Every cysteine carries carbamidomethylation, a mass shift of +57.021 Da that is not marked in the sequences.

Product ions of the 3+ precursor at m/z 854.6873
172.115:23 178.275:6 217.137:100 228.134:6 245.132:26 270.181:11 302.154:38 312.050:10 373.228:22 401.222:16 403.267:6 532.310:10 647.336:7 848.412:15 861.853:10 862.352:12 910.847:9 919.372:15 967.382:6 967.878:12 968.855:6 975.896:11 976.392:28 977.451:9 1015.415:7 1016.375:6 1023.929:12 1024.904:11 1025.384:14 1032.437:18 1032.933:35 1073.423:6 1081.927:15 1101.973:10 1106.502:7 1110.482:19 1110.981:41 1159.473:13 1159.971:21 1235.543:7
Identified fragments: y3 +KQK 403.267; y4 +E 532.310; y5 +D 647.336; y7 +SN 848.412; y8 +E 977.451; y9 +E 1106.502; y10 +E 1235.543; y15++ 910.847; y20++ 1159.473; b2 +MI 245.132; b3 +G 302.154; b4 +V 401.222; y15-H3PO4++ 861.853; y17-H3PO4++ 975.896; y17-NH3++ 1016.375; y18-H3PO4++ 1032.437; y20-H3PO4++ 1110.482; a2 217.137; a4 373.228; LN internal 228.134; IGV internal 270.181; y15-H3PO4++ M+1 862.352; y18-H3PO4++ M+1 1032.933; y20-H3PO4++ M+1 1110.981; y20++ M+1 1159.971
Match: MIGVLNNS(ph)SESDEEESNDEKQK (0.35); alternatively MIGVLNNSS(ph)ESDEEESNDEKQK (0.35); alternatively MIGVLNNSSES(ph)DEEESNDEKQK (0.30)
Same sequence; the site is what is uncertain.
Neutral mass: 2561.040 Da

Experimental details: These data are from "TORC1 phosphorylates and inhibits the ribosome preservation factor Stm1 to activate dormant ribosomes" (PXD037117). The study's record names Saccharomyces cerevisiae and Homo sapiens. Recorded for this sample: extract: phosphopeptides (Fe(III)-IMAC enrichment). Instrument for these spectra: Orbitrap Fusion Lumos.